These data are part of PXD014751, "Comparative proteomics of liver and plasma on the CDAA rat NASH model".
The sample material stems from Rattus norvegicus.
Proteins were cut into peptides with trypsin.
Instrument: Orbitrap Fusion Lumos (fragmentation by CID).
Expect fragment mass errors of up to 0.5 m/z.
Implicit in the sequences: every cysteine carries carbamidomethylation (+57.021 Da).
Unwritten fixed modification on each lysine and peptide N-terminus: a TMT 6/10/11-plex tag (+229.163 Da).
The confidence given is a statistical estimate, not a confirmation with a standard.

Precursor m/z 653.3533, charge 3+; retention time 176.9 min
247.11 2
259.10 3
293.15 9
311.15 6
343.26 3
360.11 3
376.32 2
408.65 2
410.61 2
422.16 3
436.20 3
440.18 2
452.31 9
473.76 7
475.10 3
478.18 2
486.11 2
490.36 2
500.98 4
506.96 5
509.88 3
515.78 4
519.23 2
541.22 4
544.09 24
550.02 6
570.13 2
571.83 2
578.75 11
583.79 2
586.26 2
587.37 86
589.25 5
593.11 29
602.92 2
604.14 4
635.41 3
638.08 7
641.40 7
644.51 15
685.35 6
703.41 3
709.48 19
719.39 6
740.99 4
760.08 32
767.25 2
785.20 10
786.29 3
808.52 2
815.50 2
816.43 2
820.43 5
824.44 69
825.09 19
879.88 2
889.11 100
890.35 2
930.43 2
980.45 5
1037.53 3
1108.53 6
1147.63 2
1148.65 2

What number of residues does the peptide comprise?
13 residues in total.

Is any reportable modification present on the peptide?
No modification to report.

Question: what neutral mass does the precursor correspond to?
Computed: 1957.038 Da. Method: (m/z − 1.00728) × 3.

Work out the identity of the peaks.
y_2 +EY (311.15), y_4 +TE (541.22), y_6 +ED (785.20), y_7^2 +K (571.83), y_12^2 (808.52), b_1 +I (343.26), b_3 +FV (589.25), b_5 +GG (703.41), b_6^2 +I (408.65), b_7^2 +K (587.37), b_9^2 +ED (709.48), b_10^2 +T (760.08), b_11^2 +E (824.44), b_12^2 +E (889.11), y_2-18 (293.15), y_3-18 (422.16), y_5-18 (638.08), b_7-18^2 or b_7-17^2 (578.75), y_6+i (786.29)

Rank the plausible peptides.
IFVGGIKEDTEEY
Confidence: 0.99
Other candidates: none

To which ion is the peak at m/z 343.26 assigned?
m/z 343.26, ion b_1, the first residue (I), charge 1+.

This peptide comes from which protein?
Heterogeneous nuclear ribonucleoprotein A3 (Hnrnpa3, Q6URK4), residues 128 to 140 (shared; other genes: 5).

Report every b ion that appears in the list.
b1, b3, b5, b6, b7, b9, b10, b11 and b12.